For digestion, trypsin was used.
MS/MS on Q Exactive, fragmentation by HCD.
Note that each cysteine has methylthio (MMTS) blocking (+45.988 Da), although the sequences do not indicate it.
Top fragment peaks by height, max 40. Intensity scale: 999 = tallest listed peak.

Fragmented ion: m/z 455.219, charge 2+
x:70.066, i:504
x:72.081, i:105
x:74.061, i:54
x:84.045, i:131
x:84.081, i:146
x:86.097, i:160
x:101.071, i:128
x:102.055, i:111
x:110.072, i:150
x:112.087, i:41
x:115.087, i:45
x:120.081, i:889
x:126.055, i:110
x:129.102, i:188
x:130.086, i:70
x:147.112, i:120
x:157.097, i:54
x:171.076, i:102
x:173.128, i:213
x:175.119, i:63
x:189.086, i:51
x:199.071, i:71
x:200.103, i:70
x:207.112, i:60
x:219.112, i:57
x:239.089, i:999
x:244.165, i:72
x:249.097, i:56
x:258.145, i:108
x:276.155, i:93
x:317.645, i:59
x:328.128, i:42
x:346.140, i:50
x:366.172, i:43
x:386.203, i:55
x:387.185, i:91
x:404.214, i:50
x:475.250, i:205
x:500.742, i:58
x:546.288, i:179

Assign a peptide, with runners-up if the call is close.
ESFAAQEK (firm, 99%)

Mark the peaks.
ion	m/z
imm(E-H2O)	84.045
imm(K-NH3)	84.081
imm(Q)	101.071
a1	102.055
imm(F)	120.081
y1-H2O	129.102
y1-NH3	130.086
y1	147.112
a2	189.086
b2-H2O	199.071
y2-H2O	258.145
y2	276.155
b3-H2O	346.140
y3-H2O	386.203
y3-NH3	387.185
y3	404.214
y4	475.250
y5	546.288

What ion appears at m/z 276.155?
Identity of m/z 276.155: y2 - the last 2 residues (EK), charge 1+.